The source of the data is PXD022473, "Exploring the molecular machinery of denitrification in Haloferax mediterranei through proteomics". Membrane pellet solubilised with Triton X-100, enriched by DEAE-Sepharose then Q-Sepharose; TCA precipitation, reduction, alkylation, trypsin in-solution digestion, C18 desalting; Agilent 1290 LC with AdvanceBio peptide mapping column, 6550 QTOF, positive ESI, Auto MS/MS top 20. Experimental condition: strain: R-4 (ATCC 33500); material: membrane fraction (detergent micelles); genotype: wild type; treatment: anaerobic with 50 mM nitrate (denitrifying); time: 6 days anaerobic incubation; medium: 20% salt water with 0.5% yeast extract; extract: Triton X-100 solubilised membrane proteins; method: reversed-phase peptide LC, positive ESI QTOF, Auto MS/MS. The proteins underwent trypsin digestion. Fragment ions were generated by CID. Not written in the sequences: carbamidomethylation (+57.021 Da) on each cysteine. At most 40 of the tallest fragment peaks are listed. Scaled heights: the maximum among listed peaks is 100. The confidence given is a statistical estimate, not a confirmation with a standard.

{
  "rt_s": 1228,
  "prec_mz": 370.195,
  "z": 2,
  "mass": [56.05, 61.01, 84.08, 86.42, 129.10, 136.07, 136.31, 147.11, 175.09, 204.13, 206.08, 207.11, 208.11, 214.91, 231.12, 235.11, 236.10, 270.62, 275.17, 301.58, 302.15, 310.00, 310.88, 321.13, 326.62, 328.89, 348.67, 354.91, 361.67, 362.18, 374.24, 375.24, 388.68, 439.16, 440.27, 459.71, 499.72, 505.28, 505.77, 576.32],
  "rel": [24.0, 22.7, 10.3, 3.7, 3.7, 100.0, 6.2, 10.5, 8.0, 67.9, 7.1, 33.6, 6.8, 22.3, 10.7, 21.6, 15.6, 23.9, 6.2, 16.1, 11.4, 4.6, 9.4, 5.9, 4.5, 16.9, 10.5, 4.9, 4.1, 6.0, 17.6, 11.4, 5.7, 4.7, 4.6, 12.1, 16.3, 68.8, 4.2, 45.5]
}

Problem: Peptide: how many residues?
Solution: Peptide length = 7 residues.

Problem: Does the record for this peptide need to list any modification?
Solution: Negative.

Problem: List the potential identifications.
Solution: YAMVAGK [99%]

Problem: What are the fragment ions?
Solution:
immonium Y 136.07
y(5) 505.28
y(2) 204.13
y(6) 576.32
a(2) 207.11
b(2) 235.11
y(4) 374.24
internal AMV 302.15
y(1) 147.11
immonium K-NH3 84.08
y(3) 275.17
y(1)-H2O 129.10